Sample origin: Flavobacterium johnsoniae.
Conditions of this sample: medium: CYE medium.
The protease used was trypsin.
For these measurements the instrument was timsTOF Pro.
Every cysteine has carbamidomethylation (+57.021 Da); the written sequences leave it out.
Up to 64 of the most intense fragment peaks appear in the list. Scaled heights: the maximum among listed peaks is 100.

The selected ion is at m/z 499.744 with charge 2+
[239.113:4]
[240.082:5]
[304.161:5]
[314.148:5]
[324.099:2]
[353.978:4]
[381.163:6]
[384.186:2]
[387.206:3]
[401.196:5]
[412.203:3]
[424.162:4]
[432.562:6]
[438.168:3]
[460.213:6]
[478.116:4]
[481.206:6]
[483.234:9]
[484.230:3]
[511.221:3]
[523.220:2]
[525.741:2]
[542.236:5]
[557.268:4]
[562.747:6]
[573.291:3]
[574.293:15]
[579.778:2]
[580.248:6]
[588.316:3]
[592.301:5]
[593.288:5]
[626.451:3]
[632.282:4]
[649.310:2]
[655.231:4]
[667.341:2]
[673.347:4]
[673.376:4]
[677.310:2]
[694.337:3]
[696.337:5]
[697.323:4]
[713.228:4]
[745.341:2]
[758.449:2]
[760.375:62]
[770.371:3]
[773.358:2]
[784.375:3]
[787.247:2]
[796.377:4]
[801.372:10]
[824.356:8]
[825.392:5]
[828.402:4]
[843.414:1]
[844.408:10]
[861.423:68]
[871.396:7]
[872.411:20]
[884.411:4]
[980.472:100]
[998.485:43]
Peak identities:
304.161 y2 +ER
574.293 y5 +NGV
760.375 y6 +W
861.423 y7 +T
239.113 b2 +HT
557.268 y5-NH3
843.414 y7-H2O
677.310 b6-H2O
998.485 precursor
Match: HTWNGVER (confidence 99%)
Chemical formula: C43H63N15O13 | Intensity explained: 37% | Bond coverage: 4 of 7 | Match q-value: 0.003 | Observed mass: 997.473 Da | Termini: one end was not made by the enzyme | Order not fixed by the main ion series: N4-V6, E7-R8